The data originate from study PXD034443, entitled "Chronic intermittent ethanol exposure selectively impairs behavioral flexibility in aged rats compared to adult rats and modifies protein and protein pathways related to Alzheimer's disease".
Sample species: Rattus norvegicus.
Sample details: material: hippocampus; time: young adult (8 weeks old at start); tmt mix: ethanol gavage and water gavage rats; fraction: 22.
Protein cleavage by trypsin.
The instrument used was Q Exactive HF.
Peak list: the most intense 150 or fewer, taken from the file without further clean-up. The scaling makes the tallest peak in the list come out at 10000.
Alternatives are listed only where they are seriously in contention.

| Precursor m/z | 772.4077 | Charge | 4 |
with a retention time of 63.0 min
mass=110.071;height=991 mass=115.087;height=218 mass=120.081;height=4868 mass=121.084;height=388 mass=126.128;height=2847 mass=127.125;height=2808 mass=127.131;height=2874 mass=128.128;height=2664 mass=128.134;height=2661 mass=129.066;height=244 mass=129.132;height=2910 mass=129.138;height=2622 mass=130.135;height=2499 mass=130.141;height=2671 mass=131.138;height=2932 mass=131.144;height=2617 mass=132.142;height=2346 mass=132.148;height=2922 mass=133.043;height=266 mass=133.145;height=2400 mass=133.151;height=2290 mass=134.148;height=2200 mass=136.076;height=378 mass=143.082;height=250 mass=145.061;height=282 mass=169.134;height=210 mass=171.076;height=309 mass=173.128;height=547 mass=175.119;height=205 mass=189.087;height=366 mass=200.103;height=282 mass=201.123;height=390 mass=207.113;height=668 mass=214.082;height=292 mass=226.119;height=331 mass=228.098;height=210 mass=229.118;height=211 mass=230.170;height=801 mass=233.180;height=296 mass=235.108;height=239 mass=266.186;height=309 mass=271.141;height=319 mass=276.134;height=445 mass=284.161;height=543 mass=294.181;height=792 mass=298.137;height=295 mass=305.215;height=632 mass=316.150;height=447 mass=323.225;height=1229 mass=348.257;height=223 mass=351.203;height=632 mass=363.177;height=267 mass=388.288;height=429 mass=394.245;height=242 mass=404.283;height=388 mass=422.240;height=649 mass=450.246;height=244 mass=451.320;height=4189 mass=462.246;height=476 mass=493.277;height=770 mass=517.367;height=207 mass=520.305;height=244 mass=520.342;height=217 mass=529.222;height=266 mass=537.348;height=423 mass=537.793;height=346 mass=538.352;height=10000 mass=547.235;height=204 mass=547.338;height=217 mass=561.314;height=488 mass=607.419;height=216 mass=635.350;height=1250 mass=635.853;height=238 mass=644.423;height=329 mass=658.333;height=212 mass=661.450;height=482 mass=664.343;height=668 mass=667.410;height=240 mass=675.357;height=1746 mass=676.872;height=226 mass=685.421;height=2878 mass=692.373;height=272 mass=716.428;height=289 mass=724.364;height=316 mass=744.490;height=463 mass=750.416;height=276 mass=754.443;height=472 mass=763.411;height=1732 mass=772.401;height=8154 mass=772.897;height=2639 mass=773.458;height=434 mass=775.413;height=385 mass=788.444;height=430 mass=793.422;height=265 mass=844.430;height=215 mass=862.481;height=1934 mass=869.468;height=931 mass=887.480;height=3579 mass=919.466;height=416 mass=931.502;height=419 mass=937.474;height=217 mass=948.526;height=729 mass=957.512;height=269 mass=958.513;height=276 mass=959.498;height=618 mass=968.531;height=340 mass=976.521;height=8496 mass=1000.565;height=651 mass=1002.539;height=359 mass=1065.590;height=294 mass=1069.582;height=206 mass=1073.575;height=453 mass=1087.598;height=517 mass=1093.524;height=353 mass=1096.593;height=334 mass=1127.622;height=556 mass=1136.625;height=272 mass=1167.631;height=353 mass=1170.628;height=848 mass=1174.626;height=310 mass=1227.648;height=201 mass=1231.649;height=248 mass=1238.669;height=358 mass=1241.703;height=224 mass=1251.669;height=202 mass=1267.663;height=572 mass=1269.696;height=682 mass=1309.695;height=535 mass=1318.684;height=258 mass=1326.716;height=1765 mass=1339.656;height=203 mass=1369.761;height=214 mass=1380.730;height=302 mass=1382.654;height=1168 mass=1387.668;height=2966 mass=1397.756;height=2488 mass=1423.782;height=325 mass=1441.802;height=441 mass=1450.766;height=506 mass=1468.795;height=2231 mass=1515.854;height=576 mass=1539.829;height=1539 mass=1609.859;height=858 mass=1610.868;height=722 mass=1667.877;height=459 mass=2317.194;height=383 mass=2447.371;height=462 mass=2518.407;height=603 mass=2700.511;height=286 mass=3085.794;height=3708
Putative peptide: TSLPQHVVNPPVGAAAAGTSGSSLDSFSK[TMTpro] - 99%
Mods: a TMTpro tag on K29
Calculated monoisotopic mass: 3085.6005 Da
Mass error: +0.4 ppm
Intensity explained: 73%
Protein match: Proline-rich transmembrane protein 3 (Prrt3, D3ZWQ0)
Position in protein: 878-906
Protein's organism: Rattus norvegicus
Annotation: 110.071 (immonium H) | 115.087 (AA-CO internal) | 120.081 (immonium F) | 121.084 (immonium F 13C) | 126.128 (reporter ion) | 127.125 (reporter ion) | 127.131 (reporter ion) | 128.128 (reporter ion) | 128.134 (reporter ion) | 129.066 (GA internal) | 129.132 (reporter ion) | 129.138 (reporter ion) | 130.135 (reporter ion) | 130.141 (reporter ion) | 131.138 (reporter ion) | 131.144 (reporter ion) | 132.142 (reporter ion) | 132.148 (reporter ion) | 133.145 (reporter ion) | 133.151 (reporter ion) | 134.148 (reporter ion) | 143.082 (AA internal) | 145.061 (SG internal) | 171.076 (b2-H2O) | 173.128 (SL-CO internal) | 189.087 (b2) | 200.103 (GAA internal) | 201.123 (SL internal) | 207.113 (SF-CO internal) | 226.119 (PQ internal) | 229.118 (LD internal) | 235.108 (SF internal) | 271.141 (GAAA internal) | 284.161 (b3-H2O) | 294.181 (PPV internal) | 305.215 (whole tag) | 316.150 (SLD internal) | 351.203 (PPVG internal) | 363.177 (PQH internal) | 422.240 (PPVGA internal) | 450.246 (HVVN internal) | 451.320 (y1) | 462.246 (PQHV internal) | 493.277 (PPVGAA internal) | 520.342 (y2-H2O) | 538.352 (y2) | 561.314 (PQHVV internal) | 635.350 (b12²⁺) | 635.853 (b12²⁺ 13C) | 664.343 (b6) | 667.410 (y3-H2O) | 675.357 (PQHVVN internal) | 685.421 (y3) | 754.443 (y4-H2O) | 763.411 (b7) | 862.481 (b8) | 869.468 (y5-H2O) | 887.480 (y5) | 948.526 (a9) | 958.513 (b9-H2O) | 959.498 (b9-NH3) | 976.521 (b9) | 1000.565 (y6) | 1069.582 (y7-H2O) | 1073.575 (b10) | 1087.598 (y7) | 1170.628 (b11) | 1174.626 (y8) | 1231.649 (y9) | 1241.703 (a12) | 1269.696 (b12) | 1309.695 (b13-NH3) | 1318.684 (y10) | 1326.716 (b13) | 1369.761 (a14) | 1380.730 (b14-NH3) | 1397.756 (b14) | 1468.795 (b15) | 1539.829 (b16) | 1667.877 (b18)